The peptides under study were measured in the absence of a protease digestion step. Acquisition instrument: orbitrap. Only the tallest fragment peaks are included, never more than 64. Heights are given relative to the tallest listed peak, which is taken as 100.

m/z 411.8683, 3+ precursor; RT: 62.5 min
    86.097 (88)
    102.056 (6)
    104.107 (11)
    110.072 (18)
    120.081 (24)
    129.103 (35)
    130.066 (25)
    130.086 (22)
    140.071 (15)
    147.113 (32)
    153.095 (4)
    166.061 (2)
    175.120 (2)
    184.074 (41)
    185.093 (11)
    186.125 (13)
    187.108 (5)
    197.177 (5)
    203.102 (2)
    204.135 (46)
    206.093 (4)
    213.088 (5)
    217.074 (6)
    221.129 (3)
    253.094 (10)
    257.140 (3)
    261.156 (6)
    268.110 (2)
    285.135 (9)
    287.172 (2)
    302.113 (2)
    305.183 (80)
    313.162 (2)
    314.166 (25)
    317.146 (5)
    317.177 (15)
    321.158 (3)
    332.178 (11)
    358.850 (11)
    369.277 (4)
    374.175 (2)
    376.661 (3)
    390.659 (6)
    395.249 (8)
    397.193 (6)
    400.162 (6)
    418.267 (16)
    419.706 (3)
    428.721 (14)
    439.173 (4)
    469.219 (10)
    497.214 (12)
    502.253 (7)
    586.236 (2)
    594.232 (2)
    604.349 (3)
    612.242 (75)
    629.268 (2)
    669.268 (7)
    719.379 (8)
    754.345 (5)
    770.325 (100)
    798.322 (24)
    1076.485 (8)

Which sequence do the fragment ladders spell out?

The precursor m/z of 411.8683 at charge 3+ translates to a neutral mass of 1232.583 Da.

We read the y series from the C-terminus, starting from water plus a proton (19.018):
y1 147.113: +128.095 = K
y2 204.135: +57.022 = G
y3 305.183: +101.048 = T
y4 418.267: +113.084 = L/I
y5 604.349: +186.082 = W
y6 719.379: +115.030 = D
Delta mass, final y ion to intact peptide (MH+): 514.21 = an unassigned stretch

These steps get as far as [514.21 Da]DWLTGK, leaving the gaps open. I and L are not distinguished.

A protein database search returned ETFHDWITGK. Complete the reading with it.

514.21: ETFH, 514.218 by calculation
Calculated mass 1232.583 Da; observed 1232.583 Da.

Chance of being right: 0.99
Explained peaks: 147.113 -> y1 | 204.135 -> y2 | 305.183 -> y3 | 153.095 -> y3++ | 418.267 -> y4 | 604.349 -> y5 | 719.379 -> y6 | 428.721 -> y7++ | 502.253 -> y8++ | 129.103 -> y1-H2O | 130.086 -> y1-NH3 | 186.125 -> y2-H2O | 187.108 -> y2-NH3 | 287.172 -> y3-H2O | 213.088 -> b2-H2O | 497.214 -> b4-H2O | 612.242 -> b5-H2O | 798.322 -> b6-H2O | 102.056 -> a1 | 203.102 -> a2 | 253.094 -> int(HD) | 257.140 -> int(FH-CO) | 285.135 -> int(FH) | 302.113 -> int(DW) | 400.162 -> int(FHD) | 439.173 -> int(HDW) | 86.097 -> imm L/I | 110.072 -> imm H | 120.081 -> imm F